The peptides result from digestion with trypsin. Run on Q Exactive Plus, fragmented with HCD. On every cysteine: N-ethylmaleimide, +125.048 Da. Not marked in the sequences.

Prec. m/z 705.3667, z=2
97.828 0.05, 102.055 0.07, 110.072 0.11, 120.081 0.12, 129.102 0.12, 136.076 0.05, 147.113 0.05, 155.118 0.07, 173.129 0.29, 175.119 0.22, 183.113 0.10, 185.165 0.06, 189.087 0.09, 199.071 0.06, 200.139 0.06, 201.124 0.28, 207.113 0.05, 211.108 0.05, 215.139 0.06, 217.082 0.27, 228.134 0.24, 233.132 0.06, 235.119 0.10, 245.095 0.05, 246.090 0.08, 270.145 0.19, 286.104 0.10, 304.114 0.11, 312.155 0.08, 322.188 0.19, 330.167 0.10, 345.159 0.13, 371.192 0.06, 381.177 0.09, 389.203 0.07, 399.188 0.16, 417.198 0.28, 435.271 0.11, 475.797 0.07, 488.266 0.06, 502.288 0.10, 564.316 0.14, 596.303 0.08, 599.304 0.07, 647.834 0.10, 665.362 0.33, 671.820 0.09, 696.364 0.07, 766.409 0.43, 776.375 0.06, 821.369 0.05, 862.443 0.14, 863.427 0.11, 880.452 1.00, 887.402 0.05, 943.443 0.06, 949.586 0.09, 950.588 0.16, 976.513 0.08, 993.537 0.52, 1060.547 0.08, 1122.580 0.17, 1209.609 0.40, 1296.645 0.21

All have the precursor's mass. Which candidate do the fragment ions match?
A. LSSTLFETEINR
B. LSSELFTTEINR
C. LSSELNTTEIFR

C - LSSELNTTEIFR.

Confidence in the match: confident, 99%
Annotated peaks: 102.055 (imm(E)), 120.081 (imm(F)), 173.129 (a2), 175.119 (y1), 183.113 (b2-H2O), 189.087 (internal SE-CO), 199.071 (internal SE-H2O), 200.139 (internal LN-CO), 201.124 (b2), 217.082 (internal SE), 228.134 (internal LN), 270.145 (b3-H2O), 286.104 (internal SSE-H2O), 304.114 (internal SSE), 312.155 (internal SEL-H2O), 322.188 (y2), 330.167 (internal SEL), 389.203 (a4), 399.188 (b4-H2O), 417.198 (b4), 435.271 (y3), 488.266 (y8-H2O 2+), 564.316 (y4), 596.303 (y10-H2O 2+), 665.362 (y5), 696.364 (precursor-H2O 2+), 766.409 (y6), 862.443 (y7-H2O), 863.427 (y7-NH3), 880.452 (y7), 976.513 (y8-NH3), 993.537 (y8), 1122.580 (y9), 1209.609 (y10), 1296.645 (y11)